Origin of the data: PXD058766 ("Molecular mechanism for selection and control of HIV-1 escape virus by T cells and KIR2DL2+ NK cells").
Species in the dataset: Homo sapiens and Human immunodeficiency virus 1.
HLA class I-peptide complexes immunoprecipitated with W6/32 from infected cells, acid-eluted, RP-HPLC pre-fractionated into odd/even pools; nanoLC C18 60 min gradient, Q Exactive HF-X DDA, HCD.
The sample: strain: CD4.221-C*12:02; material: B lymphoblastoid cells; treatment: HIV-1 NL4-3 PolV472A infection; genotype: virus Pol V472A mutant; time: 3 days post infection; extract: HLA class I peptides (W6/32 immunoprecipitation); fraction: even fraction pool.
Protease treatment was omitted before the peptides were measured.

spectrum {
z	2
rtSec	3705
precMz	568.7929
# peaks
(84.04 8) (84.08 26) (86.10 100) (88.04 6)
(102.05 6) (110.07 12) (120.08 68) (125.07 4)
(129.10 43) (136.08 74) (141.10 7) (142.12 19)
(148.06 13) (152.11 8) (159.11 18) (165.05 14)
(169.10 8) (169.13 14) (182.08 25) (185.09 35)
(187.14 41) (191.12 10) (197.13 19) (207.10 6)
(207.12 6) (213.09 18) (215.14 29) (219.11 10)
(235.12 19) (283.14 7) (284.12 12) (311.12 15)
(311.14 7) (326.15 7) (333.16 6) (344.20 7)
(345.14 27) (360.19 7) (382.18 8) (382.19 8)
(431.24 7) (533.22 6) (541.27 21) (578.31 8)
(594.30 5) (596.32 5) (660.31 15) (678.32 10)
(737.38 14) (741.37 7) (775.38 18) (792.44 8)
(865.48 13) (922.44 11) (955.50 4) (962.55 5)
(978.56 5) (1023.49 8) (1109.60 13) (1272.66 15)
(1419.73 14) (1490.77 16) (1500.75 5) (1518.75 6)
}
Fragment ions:
* 182.08 = y(1)+ +Y
* 345.14 = y(2)+ +Y
* 541.27 = y(4)+ +PV
* 678.32 = y(5)+ +H
* 775.38 = y(6)+ +P
* 922.44 = y(7)+ +F
* 1023.49 = y(8)+ +T
* 215.14 = b(2)+ +LT
* 596.32 = b(5)+ +FPH
* 792.44 = b(7)+ +PV
* 955.50 = b(8)+ +Y
* 197.13 = b(2)-H2O+
* 344.20 = b(3)-H2O+
* 578.31 = b(5)-H2O+
* 187.14 = a(2)+
* 207.12 = PH-CO internal
* 235.12 = PH internal
* 360.19 = PVY internal
* 382.19 = FPH internal
* 431.24 = PHPV internal
* 594.30 = PHPVY internal
* 86.10 = immonium L/I
* 110.07 = immonium H
* 120.08 = immonium F
* 136.08 = immonium Y
Proposed sequence: LTFPHPVYY [0.99]
Modifications: none
Chemical formula: C58H77N11O13
Precursor mass error: +0.9 ppm
Share of listed intensity explained: 54%
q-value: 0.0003
Order taken from the database: P6-V7
Likely co-fragmented peptide: DPAFYMLKGKLQYE, charge 3, m/z 568.29; its peaks: y(1)+ 148.06, b(2)+ 213.09, b(3)+ 284.12, y(2)+ 311.12, y(6)+ 737.38, y(7)+ 865.48, y(8)+ 978.56, y(9)+ 1109.60, y(10)+ 1272.66, y(11)+ 1419.73, y(12)+ 1490.77